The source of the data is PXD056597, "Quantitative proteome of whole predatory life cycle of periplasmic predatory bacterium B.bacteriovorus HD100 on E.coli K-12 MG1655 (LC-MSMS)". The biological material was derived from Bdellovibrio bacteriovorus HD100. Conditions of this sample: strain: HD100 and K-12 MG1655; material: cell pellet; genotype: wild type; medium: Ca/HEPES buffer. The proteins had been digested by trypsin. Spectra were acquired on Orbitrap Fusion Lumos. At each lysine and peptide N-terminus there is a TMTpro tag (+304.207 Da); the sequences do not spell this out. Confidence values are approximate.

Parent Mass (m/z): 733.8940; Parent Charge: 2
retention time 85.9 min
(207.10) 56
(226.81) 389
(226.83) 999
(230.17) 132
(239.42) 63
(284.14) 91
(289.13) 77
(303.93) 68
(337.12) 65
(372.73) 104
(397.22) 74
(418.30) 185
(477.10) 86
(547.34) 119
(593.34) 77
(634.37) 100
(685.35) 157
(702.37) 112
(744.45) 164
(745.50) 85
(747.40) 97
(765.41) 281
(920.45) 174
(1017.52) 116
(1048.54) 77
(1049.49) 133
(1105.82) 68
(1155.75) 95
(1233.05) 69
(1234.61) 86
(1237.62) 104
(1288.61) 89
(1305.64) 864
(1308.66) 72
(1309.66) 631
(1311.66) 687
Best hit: LESMPWLMR
Match confidence: almost certain, 99%
Mods: only the fixed ones
Calculated monoisotopic mass: 1465.7746 Da
Intensity explained: 23%
Cleavages seen: 5 of 8
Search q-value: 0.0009
Protein: Putative lipoprotein (Bd0296, Q6MR05)
Protein's organism: Bdellovibrio bacteriovorus
Order not fixed by the main ion series: P5-W6, L7-R9
Identified fragments: y2-NH3 (289.13), internal PWL (397.22), b1 (418.30), b2 (547.34), b3 (634.37), y5-NH3 (685.35), y5 (702.37), b4-H2O (747.40), b4 (765.41), y7 (920.45), b6 (1048.54), y8 (1049.49)